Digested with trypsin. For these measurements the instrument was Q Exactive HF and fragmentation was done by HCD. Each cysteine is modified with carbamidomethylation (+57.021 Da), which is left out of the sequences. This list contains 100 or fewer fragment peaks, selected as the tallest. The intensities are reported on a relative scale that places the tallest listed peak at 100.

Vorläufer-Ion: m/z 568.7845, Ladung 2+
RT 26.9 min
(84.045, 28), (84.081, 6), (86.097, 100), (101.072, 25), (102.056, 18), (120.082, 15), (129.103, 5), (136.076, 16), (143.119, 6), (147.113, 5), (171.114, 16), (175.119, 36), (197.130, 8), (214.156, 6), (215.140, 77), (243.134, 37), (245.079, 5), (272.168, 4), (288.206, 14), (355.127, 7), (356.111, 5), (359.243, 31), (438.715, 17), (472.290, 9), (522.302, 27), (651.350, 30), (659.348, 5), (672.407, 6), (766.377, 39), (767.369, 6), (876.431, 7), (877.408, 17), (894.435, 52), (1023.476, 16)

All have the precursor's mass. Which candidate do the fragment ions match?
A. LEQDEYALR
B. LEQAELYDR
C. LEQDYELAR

(A)

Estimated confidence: high, 99%
Matched peaks: 175.12 y1, 288.21 y2, 359.24 y3, 522.30 y4, 651.35 y5, 766.38 y6, 894.44 y7, 1023.48 y8, 243.13 b2, 876.43 y7-H2O, 877.41 y7-NH3, 438.72 y7-H2O(2+), 215.14 a2, 245.08 internal DE, 84.05 E-H2O immonium, 86.10 L/I immonium, 101.07 Q immonium, 102.06 E immonium, 136.08 Y immonium